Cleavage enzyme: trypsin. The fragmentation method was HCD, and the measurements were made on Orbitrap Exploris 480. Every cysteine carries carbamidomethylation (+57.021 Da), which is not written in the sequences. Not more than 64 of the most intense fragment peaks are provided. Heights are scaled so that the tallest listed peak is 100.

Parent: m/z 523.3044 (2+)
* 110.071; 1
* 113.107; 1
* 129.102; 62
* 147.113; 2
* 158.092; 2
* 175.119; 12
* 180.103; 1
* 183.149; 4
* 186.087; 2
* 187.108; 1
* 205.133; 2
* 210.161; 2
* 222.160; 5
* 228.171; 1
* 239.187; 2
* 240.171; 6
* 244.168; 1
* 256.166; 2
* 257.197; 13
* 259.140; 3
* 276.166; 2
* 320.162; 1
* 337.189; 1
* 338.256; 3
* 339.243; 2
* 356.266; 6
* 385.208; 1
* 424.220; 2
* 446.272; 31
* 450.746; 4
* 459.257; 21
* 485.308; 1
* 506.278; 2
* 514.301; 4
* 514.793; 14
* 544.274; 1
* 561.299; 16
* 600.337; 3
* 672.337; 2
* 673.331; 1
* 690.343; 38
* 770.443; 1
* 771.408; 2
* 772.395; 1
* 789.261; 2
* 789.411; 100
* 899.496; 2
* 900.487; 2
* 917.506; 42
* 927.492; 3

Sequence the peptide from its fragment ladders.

Taking the precursor at m/z 523.3044 with its charge of 2+, we get a neutral mass of 1044.594 Da.

y series, C-terminal residue first, counted from water plus a proton (19.018):
y1 175.119: +156.101 = R
y2 276.166: +101.047 = T
y4 446.272: +170.106 = a gap that fits A + V, or G + L/I (order open)
y5 561.299: +115.027 = D
y6 690.343: +129.044 = E
y7 789.411: +99.068 = V
y8 917.506: +128.095 = K
The gap from the last y ion to the whole peptide (MH+) is 128.10, which corresponds to K

We read the b series from the N-terminus, starting from a proton (1.007):
b2 257.197: +256.190 = a gap consistent with K + K
b3 356.266: +99.069 = V
b4 485.308: +129.042 = E
b5 600.337: +115.029 = D
b7 770.443: +170.106 = a gap that fits A + V, or G + L/I (order open)
The gap from the last b ion to the whole peptide (MH+, less water) is 257.15, which corresponds to a gap that fits E + K, or R + T (order open)

Partial sequence: KKVED[170.106]TR.

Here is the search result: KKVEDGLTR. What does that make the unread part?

- GL: calculated 170.106, observed 170.106
Its calculated mass is 1044.593 Da, and the precursor gives 1044.594.

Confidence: 99%
Fragment matches: y(7) (789.411), y(8) (917.506), y(6) (690.343), y(4) (446.272), y(8)^2+ (459.257), y(5) (561.299), prec-17^2+ (514.793), b(2) (257.197), y(1) (175.119), b(3) (356.266), b(2)-17 (240.171), y(8)-17^2+ (450.746), prec-18^2+ (514.301), b(3)-18 (338.256), b(5) (600.337), y(2)-17 (259.140), y(1)-17 (158.092), y(6)-18 (672.337), y(2) (276.166), y(8)-17 (900.487), y(7)-18 (771.408), b(2)-18 (239.187), b(3)-17 (339.243), y(8)-18 (899.496), internal KV (228.171), y(5)-17 (544.274), b(4) (485.308), b(7) (770.443)